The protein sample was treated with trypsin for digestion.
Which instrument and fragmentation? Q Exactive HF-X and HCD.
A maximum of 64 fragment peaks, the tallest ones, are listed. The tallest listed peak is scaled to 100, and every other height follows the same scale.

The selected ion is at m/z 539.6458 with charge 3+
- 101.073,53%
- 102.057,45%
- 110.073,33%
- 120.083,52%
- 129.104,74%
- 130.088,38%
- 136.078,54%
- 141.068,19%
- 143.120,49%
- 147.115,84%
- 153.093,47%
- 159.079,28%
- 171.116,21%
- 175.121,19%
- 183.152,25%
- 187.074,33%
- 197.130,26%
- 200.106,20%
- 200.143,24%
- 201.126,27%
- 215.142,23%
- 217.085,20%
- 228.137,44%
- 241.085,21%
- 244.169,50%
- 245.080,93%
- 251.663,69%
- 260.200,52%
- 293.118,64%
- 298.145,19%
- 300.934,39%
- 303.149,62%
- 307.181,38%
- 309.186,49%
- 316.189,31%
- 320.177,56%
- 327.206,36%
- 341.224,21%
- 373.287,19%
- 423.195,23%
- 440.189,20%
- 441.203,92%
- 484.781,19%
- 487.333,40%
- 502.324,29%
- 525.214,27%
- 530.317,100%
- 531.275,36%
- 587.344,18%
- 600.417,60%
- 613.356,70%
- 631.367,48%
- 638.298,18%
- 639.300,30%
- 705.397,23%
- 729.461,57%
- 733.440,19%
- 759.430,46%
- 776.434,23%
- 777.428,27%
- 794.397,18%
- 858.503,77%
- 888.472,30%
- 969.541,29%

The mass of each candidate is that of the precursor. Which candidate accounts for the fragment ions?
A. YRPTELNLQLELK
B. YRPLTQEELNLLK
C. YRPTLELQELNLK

B, which is YRPLTQEELNLLK. Tally of matched b and y ions: 5 for A, 12 for B and 6 for C.

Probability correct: 0.99
Fragment matches: 147.115 y1 | 260.200 y2 | 373.287 y3 | 487.333 y4 | 244.169 y4^2 | 600.417 y5 | 729.461 y6 | 858.503 y7 | 320.177 b2 | 530.317 b4 | 631.367 b5 | 316.189 b5^2 | 759.430 b6 | 888.472 b7 | 129.104 y1-18 | 130.088 y1-17 | 969.541 y8-17 | 484.781 y8-18^2 | 303.149 b2-17 | 613.356 b5-18 | 307.181 b5-18^2 | 502.324 a4 | 341.224 int LNL | 101.073 imm(Q) | 102.057 imm(E) | 136.078 imm(Y)